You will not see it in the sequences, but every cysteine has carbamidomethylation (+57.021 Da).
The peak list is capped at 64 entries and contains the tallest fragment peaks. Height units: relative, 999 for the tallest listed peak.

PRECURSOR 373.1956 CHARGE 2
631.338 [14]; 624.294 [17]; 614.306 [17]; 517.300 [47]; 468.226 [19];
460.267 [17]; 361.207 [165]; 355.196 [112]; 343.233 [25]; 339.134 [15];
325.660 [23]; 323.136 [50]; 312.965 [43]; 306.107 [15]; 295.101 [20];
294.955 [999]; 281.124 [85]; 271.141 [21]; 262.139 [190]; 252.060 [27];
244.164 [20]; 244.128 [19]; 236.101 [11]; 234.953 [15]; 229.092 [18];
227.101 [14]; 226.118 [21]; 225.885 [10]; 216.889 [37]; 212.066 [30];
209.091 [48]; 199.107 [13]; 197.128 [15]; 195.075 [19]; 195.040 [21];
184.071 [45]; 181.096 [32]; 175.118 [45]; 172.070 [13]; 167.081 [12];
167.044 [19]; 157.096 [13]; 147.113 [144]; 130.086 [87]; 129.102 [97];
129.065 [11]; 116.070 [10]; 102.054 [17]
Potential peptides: {"NNGVVDK": 0.98}
Modified residues: none
Elemental formula: C30H52N10O12
Calculated mass: 744.3766 Da
Error: +0.0 ppm
Explained intensity: 31%
Backbone bonds with an ion: 5 of 6
Peaks accounted for: 129.10: y1-H2O | 130.09: y1-NH3 | 147.11: y1 | 212.07: b2-NH3 | 229.09: b2 | 244.13: y2-H2O | 262.14: y2 | 271.14: int. NGV | 361.21: y3 | 517.30: y5 | 614.31: y6-NH3 | 631.34: y6

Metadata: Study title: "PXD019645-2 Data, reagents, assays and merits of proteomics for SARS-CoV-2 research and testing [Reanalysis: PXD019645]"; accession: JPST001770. Cell line proteomes, deep-scale with peptide fractionation; LC-MS/MS on an Orbitrap Fusion Lumos; reanalysed with MaxQuant. Cleaved with trypsin. Analysis was carried out on Orbitrap Fusion Lumos.